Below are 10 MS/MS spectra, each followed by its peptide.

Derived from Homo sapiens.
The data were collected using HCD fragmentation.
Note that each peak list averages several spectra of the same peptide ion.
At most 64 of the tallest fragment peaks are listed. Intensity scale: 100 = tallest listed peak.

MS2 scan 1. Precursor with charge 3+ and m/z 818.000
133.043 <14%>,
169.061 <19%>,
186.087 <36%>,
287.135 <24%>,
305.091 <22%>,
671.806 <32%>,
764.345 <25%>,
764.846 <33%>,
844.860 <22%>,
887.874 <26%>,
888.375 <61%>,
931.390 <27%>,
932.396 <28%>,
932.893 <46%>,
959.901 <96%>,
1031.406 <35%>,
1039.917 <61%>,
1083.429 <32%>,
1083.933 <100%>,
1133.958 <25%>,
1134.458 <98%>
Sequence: GQTSC[Carbamidomethyl]GSSC[Carbamidomethyl]GQSSSC[Carbamidomethyl]APVYC[Carbamidomethyl]RR
Posterior probability: 90%
Interpreted peaks: 959.901 = y(17)^2, 1039.917 = y(18)^2, 186.087 = b(2), 1031.406 = y(18)-17^2, 764.846 = y(13)^2 13C, 671.806 = y(11)^2, 1083.429 = y(19)^2, 931.390 = y(16)^2, 887.874 = y(15)^2, 764.345 = y(13)^2, 1133.958 = y(20)^2, 287.135 = b(3), 305.091 = int SC[Carbamidomethyl]G, 169.061 = b(2)-17, 133.043 = imm(C(cam))

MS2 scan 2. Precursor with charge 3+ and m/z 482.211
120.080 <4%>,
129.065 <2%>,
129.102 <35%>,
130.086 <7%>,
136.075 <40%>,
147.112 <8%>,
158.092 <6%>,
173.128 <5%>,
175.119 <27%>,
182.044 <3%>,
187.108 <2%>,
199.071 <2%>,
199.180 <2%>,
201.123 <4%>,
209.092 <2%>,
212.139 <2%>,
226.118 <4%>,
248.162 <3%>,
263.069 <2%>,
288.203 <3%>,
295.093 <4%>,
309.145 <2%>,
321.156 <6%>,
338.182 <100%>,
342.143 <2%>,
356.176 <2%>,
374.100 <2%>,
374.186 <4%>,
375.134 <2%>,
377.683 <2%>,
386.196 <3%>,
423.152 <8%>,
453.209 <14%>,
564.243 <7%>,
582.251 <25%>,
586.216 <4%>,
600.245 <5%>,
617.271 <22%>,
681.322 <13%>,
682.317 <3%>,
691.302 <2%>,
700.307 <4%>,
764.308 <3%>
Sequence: KNMQDM[Oxidation]VEDYR
Posterior probability: 99%
Interpreted peaks: 338.182 = y(2), 136.075 = imm(Y), 175.119 = y(1), 582.251 = y(4), 617.271 = b(5), 453.209 = y(3), 681.322 = y(5), 564.243 = y(4)-18, 158.092 = y(1)-17, 321.156 = y(2)-17, 600.245 = b(5)-17, 700.307 = b(6)-64, 374.186 = b(3), 226.118 = b(2)-17, 764.308 = b(6), 682.317 = y(5) 13C, 263.069 = int DM[Oxidation], 356.176 = b(3)-18, 375.134 = int MQD

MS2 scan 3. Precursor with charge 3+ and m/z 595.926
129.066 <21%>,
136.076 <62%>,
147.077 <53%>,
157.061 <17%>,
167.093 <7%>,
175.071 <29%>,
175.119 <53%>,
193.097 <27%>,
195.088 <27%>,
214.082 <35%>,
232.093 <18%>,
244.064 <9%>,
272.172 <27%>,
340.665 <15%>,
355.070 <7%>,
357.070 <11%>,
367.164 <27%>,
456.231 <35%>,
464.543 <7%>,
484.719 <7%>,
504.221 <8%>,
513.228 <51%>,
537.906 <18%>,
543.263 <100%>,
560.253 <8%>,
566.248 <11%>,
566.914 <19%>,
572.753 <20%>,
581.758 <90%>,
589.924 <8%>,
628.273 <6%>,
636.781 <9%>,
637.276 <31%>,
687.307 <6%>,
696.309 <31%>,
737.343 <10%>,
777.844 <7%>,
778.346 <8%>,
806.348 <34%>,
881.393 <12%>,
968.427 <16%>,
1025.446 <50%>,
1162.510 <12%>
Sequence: SSGYTQHGSGSGHSSGHR
Posterior probability: 99%
Interpreted peaks: 543.263 = y(5), 581.758 = y(12)^2, 136.076 = imm(Y), 175.119 = y(1), 147.077 = a(2), 513.228 = y(11)^2, 1025.446 = y(11), 214.082 = b(3)-18, 456.231 = y(4), 637.276 = y(13)-17^2, 696.309 = y(14)^2, 175.071 = b(2), 195.088 = int HG, 572.753 = y(12)-18^2, 566.914 = y(17)^3, 232.093 = b(3), 537.906 = y(16)^3, 157.061 = b(2)-18, 968.427 = y(10), 340.665 = y(6)^2, 881.393 = y(9), 1162.510 = y(12), 737.343 = y(7), 636.781 = y(13)-18^2, 589.924 = parent-18^3, 778.346 = y(15)^2 13C, 504.221 = y(11)-18^2, 484.719 = y(10)^2, 167.093 = int HG-28, 777.844 = y(15)^2, 687.307 = y(14)-18^2

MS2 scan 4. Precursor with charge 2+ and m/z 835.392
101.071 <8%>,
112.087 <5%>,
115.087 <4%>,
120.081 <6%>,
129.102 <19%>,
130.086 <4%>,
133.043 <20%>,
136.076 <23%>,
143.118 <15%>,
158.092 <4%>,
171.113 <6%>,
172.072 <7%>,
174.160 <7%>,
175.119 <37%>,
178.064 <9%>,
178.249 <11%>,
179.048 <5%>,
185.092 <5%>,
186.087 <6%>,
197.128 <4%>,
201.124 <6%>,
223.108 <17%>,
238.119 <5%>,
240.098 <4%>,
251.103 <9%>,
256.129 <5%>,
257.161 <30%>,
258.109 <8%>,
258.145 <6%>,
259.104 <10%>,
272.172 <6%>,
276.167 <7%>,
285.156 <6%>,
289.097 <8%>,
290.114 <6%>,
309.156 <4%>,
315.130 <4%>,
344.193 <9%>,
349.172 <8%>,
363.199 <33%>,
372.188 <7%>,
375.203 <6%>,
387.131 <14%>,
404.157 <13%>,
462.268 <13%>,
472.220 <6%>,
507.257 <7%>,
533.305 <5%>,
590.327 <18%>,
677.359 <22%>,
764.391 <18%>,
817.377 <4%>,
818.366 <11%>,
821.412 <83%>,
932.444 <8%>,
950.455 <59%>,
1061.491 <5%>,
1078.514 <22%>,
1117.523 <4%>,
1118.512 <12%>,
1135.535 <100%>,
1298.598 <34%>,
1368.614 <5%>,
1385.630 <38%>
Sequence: GGGISYGQEGSSGAVSTR
Posterior probability: 99%
Interpreted peaks: 1135.535 = y(12), 821.412 = y(9), 950.455 = y(10), 1385.630 = y(14), 175.119 = y(1), 1298.598 = y(13), 363.199 = y(3), 257.161 = a(4), 136.076 = imm(Y), 677.359 = y(7), 1078.514 = y(11), 764.391 = y(8), 590.327 = y(6), 223.108 = int SY-28, 143.118 = int GI-28, 462.268 = y(4), 1118.512 = y(12)-17, 344.193 = a(5), 251.103 = int SY, 932.444 = y(10)-18, 258.109 = int QE, 101.071 = imm(Q), 372.188 = b(5), 276.167 = y(2), 172.072 = b(3), 171.113 = int GI, 201.124 = int IS, 285.156 = b(4), 258.145 = int GIS, 186.087 = int GQ, 112.087 = imm(R-17), 1061.491 = y(11)-17, 533.305 = y(5), 1368.614 = y(14)-17, 158.092 = y(1)-17, 1117.523 = y(12)-18, 315.130 = int GQE, 240.098 = int QE-18

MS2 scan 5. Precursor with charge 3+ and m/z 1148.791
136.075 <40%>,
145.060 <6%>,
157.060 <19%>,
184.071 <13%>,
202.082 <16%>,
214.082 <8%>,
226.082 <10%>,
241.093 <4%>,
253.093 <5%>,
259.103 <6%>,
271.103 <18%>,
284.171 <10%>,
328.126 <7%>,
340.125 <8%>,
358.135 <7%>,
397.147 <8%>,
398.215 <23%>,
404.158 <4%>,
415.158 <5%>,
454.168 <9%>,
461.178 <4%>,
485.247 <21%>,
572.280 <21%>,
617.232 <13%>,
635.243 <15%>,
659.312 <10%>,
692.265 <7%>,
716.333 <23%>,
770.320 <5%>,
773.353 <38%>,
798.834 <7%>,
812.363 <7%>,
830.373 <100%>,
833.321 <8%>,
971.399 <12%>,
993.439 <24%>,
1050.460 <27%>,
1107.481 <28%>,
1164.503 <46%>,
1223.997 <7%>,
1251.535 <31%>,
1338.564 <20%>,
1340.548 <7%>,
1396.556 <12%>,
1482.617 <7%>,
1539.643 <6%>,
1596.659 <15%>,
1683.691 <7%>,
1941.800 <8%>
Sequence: GGSSSGGYGGGSSGGGGGGYGGGSSGGGSSSGGGYGGGSSSGGHK
Posterior probability: 99%
Interpreted peaks: 830.373 = y(10), 1164.503 = y(14), 136.075 = imm(Y), 773.353 = y(9), 1251.535 = y(15), 1107.481 = y(13), 1050.460 = y(12), 993.439 = y(11), 716.333 = y(8), 398.215 = y(4), 485.247 = y(5), 572.280 = y(6), 1338.564 = y(16), 271.103 = b(4)-18, 202.082 = b(3), 635.243 = b(8)-18, 1596.659 = y(20), 184.071 = b(3)-18, 971.399 = y(25)^2, 1396.556 = y(37)^2, 659.312 = y(7), 284.171 = y(2), 1941.800 = y(25), 1683.691 = y(21), 812.363 = y(10)-18, 798.834 = y(20)^2, 358.135 = b(5)-18, 1482.617 = y(18), 692.265 = b(9)-18, 1223.997 = y(32)^2, 259.103 = int GGGS, 1539.643 = y(19), 145.060 = int GS, 770.320 = y(19)^2, 415.158 = b(6)-18

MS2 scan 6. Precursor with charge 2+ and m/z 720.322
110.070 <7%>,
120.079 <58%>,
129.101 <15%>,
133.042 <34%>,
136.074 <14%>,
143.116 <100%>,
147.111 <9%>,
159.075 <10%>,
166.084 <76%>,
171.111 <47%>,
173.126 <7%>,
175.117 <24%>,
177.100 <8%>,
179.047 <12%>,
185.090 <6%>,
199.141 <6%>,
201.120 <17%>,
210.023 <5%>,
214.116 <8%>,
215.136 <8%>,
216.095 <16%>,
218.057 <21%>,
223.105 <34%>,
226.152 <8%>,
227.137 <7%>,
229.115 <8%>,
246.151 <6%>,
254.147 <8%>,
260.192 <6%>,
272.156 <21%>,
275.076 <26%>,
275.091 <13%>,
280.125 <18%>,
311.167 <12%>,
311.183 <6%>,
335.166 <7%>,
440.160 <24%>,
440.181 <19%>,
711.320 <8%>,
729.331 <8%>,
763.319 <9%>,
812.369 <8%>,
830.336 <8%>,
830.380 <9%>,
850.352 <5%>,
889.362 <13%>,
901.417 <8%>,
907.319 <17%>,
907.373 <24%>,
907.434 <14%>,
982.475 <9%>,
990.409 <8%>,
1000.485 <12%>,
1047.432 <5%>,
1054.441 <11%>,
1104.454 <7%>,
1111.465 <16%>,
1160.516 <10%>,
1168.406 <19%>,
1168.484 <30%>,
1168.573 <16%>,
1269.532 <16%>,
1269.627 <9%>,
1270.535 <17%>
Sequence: GLTGGFGSHSVC[Carbamidomethyl]GGF
Posterior probability: 99%
Interpreted peaks: 143.116 = a(2), 166.084 = y(1), 120.079 = imm(F), 171.111 = b(2), 133.042 = imm(C(cam)), 223.105 = y(2), 1168.484 = y(12), 275.076 = int C[Carbamidomethyl]GG, 440.160 = y(4), 907.373 = y(9), 218.057 = int C[Carbamidomethyl]G, 272.156 = int LTG, 1270.535 = y(13) 13C, 1269.532 = y(13), 1111.465 = y(11), 216.095 = int TGG, 889.362 = y(9)-18, 1000.485 = b(11), 1054.441 = y(10), 159.075 = int TG, 1160.516 = b(12), 763.319 = y(7), 982.475 = b(11)-18, 254.147 = b(3)-18, 215.136 = int LT, 711.320 = parent-18^2, 901.417 = b(10), 110.070 = imm(H), 850.352 = y(8)

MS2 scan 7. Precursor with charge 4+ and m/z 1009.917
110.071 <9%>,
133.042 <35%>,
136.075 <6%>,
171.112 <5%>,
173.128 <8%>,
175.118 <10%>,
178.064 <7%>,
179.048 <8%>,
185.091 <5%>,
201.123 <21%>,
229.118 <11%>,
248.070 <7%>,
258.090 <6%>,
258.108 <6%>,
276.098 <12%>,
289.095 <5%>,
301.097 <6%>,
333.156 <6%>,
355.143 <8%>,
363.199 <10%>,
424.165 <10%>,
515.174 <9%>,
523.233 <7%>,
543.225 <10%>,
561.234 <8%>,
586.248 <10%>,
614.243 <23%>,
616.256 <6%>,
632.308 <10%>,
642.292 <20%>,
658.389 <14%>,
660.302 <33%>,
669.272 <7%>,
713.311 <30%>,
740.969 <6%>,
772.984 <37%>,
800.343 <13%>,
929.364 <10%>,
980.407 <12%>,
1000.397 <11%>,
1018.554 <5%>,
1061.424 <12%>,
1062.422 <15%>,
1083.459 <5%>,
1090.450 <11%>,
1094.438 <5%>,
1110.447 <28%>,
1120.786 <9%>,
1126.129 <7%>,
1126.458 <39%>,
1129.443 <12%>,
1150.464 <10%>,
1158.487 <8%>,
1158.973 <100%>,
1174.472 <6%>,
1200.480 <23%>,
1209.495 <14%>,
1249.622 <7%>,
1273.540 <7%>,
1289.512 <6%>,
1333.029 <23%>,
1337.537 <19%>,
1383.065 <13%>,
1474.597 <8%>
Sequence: VEGTC[Carbamidomethyl]LPPC[Carbamidomethyl]C[Carbamidomethyl]VVSC[Carbamidomethyl]TPPSC[Carbamidomethyl]C[Carbamidomethyl]QLHHAEASC[Carbamidomethyl]C[Carbamidomethyl]RPSY
Posterior probability: 90%
Interpreted peaks: 1158.973 = y(19)^2, 1126.458 = y(28)^3, 772.984 = y(19)^3, 133.042 = imm(C(cam)), 660.302 = b(6), 713.311 = int PPC[Carbamidomethyl]C[Carbamidomethyl]VV, 1110.447 = y(18)^2, 1333.029 = y(22)^2, 1200.480 = y(10), 614.243 = int PPC[Carbamidomethyl]C[Carbamidomethyl]V, 201.123 = a(2), 642.292 = b(6)-18, 1337.537 = y(11), 1209.495 = y(20)^2, 1129.443 = y(9), 1000.397 = y(8), 229.118 = b(2), 1150.464 = y(19)-17^2, 929.364 = y(7), 632.308 = a(6), 515.174 = int PPC[Carbamidomethyl]C[Carbamidomethyl], 110.071 = imm(H), 355.143 = int PPC[Carbamidomethyl], 1474.597 = y(12), 669.272 = y(11)^2, 248.070 = int SC[Carbamidomethyl], 1273.540 = b(11), 1289.512 = y(21)^2, 136.075 = imm(Y), 258.090 = int PC[Carbamidomethyl], 1174.472 = b(10), 616.256 = int PC[Carbamidomethyl]C[Carbamidomethyl]VV, 185.091 = int PS, 289.095 = int C[Carbamidomethyl]Q

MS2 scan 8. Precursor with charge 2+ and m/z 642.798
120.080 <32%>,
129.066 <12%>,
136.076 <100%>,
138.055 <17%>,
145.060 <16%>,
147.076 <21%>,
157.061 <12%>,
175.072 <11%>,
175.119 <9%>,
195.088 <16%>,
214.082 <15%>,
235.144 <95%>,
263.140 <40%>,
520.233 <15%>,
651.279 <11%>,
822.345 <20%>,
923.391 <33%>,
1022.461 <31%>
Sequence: YVVTGNMGSNDK
Posterior probability: 90%
Interpreted peaks: 136.076 = imm(Y), 235.144 = a(2), 263.140 = b(2), 923.391 = y(9), 1022.461 = y(10), 822.345 = y(8), 145.060 = int GS, 520.233 = y(5), 651.279 = y(6)

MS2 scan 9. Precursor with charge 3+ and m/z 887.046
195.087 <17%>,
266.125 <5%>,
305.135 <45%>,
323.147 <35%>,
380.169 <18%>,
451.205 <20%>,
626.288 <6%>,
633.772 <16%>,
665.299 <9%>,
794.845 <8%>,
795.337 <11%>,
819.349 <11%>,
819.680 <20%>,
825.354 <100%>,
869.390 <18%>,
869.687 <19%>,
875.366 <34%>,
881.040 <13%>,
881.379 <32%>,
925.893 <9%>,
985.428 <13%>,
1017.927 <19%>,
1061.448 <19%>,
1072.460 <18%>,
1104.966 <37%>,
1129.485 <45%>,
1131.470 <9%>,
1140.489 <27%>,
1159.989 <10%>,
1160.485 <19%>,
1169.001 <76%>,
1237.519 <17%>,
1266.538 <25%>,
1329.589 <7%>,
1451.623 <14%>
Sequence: GQHGASSGQSSSHGQHGSGSSQSSGYGR
Posterior probability: 90%
Interpreted peaks: 825.354 = y(26)^3, 1169.001 = y(25)^2, 1129.485 = y(12), 305.135 = b(3)-18, 1104.966 = y(23)^2, 323.147 = b(3), 881.379 = parent-17^3, 1140.489 = y(24)^2, 1266.538 = y(13), 451.205 = b(5), 1160.485 = y(25)-17^2, 1017.927 = y(21)^2, 1061.448 = y(22)^2, 1072.460 = y(11), 380.169 = b(4), 195.087 = int HG, 1237.519 = y(26)^2, 633.772 = y(13)^2, 1451.623 = y(15), 881.040 = parent-18^3, 985.428 = y(10), 795.337 = y(16)^2 13C, 1159.989 = y(25)-18^2, 1131.470 = y(24)-18^2, 794.845 = y(16)^2, 626.288 = y(6), 266.125 = int QH

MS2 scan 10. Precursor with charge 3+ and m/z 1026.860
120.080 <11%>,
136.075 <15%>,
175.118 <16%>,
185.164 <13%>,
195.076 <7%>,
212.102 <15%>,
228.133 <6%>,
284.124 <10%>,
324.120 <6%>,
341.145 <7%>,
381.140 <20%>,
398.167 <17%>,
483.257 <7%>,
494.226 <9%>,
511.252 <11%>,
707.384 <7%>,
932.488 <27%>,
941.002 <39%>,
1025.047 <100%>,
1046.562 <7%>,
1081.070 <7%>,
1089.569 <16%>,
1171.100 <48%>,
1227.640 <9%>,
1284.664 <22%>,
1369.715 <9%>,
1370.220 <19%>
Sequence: NPEGINIYEPAPPTGPTQRPLETLGNFR
Posterior probability: 90%
Interpreted peaks: 1025.047 = y(19)^2, 1171.100 = y(21)^2, 941.002 = y(17)^2, 932.488 = y(8)-17, 1284.664 = y(23)^2, 381.140 = b(4)-17, 1370.220 = y(25)^2 13C, 398.167 = b(4), 175.118 = y(1), 1089.569 = y(20)^2, 212.102 = b(2), 136.075 = imm(Y), 511.252 = b(5), 120.080 = imm(F), 284.124 = int PEG, 494.226 = b(5)-17, 1369.715 = y(25)^2, 1227.640 = y(22)^2, 707.384 = y(6), 195.076 = b(2)-17, 341.145 = b(3), 483.257 = a(5), 1046.562 = y(9), 228.133 = int IN, 324.120 = b(3)-17